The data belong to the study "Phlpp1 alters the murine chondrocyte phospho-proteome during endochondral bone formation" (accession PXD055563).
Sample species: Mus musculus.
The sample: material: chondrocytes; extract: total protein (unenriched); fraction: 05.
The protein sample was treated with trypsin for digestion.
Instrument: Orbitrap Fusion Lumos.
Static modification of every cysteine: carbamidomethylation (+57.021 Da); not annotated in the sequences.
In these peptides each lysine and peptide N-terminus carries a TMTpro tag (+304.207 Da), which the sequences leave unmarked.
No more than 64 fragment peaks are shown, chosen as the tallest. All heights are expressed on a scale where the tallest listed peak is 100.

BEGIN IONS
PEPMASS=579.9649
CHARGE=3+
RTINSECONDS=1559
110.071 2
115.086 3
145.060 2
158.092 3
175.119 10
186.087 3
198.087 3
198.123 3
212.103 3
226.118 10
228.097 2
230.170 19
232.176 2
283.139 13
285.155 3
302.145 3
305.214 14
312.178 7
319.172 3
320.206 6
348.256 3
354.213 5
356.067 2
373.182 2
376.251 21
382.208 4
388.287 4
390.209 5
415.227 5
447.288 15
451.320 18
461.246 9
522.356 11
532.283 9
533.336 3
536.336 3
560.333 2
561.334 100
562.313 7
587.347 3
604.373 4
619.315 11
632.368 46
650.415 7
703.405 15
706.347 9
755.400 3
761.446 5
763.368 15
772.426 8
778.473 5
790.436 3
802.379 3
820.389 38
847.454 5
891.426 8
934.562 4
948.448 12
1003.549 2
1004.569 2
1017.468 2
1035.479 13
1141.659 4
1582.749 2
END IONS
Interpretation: AANAASGAGGSSAAAGSR
Estimated probability: 99%
Formula: C62[13C]7H117N23[15N]2O27
Theoretical neutral mass: 1736.8726 Da
Precursor mass error: +0.1 ppm
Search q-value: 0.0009
From protein: Protein CDV3 (Cdv3, Q4VAA2)
Position in protein: 28-45
Taxon: Mus musculus
Measured neutral mass: 1736.873 Da
Order not shown by the fragments: G16-S17
Peak assignments: 175.12: y1; 319.17: y3; 390.21: y4; 461.25: y5; 532.28: y6; 619.32: y7; 706.35: y8; 763.37: y9; 820.39: y10; 891.43: y11; 948.45: y12; 1035.48: y13; 376.25: b1; 447.29: b2; 561.33: b3; 632.37: b4; 703.41: b5; 790.44: b6; 847.45: b7; 158.09: y1-NH3; 302.15: y3-NH3; 373.18: y4-NH3; 802.38: y10-H2O; 1017.47: y13-H2O; 772.43: b6-H2O; 348.26: a1; 533.34: a3; 604.37: a4; 145.06: int. SG; 186.09: int. AN; 305.21: tag ion